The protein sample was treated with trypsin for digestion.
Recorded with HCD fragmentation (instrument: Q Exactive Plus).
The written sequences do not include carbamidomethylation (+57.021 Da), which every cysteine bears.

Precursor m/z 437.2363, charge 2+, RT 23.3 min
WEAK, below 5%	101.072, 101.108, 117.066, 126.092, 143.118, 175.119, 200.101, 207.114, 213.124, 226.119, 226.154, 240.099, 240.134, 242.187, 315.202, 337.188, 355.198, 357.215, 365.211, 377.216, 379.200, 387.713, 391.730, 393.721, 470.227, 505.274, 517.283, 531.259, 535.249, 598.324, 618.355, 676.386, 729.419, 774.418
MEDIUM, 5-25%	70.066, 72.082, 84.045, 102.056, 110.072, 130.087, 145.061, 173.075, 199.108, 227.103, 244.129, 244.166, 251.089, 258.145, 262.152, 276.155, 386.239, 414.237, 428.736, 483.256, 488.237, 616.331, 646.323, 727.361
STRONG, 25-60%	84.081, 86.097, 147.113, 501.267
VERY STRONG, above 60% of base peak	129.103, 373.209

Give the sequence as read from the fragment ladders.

The precursor is at m/z 437.2363, its charge is 2+, and its neutral mass is 872.458 Da.

y ladder, starting at 19.018 for water plus a proton, read from the C-terminus:
y1 147.113: +128.095 = K
y2 276.155: +129.042 = E
y3 373.209: +97.054 = P
y4 488.237: +115.028 = D
y5 616.331: +128.094 = K
y6 729.419: +113.088 = L/I
The last y ion falls 144.05 short of MH+, which corresponds to possibly G + S

b ladder (N-terminus first), start = proton (1.007):
b2 145.061: +144.054 = possibly G + S
b3 258.145: +113.084 = L/I
b4 386.239: +128.094 = K
b5 501.267: +115.028 = D
b6 598.324: +97.057 = P
b7 727.361: +129.037 = E
Final b -> MH+ less water: 128.09 = K

Result: (144.054 Da)LKDPEK, incomplete where a mass is shown. L is written for L/I.

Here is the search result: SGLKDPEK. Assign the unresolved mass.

SG weighs 144.053, for the gap of 144.054.
Total: 872.460 Da calculated, 872.458 Da from the precursor.

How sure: 0.99
Peak annotations: y1 +K (147.113), y2 +E (276.155), y3 +P (373.209), y4 +D (488.237), y5 +K (616.331), y6 +L (729.419), y6(2+) (365.211), y7(2+) +G (393.721), b2 +SG (145.061), b3 +L (258.145), b4 +K (386.239), b5 +D (501.267), b6 +P (598.324), b7 +E (727.361), y1-H2O (129.103), y1-NH3 (130.087), y3-H2O (355.198), y4-H2O (470.227), b3-H2O (240.134), b5-H2O (483.256), a2 (117.066), int. PE-CO (199.108), int. PE (227.103), int. LK (242.187), int. KD (244.129), int. LKD (357.215), int. GLKD (414.237), imm. P (70.066), imm. E-H2O (84.045), imm. K-NH3 (84.081), imm. L/I (86.097), imm. K (101.108), imm. E (102.056)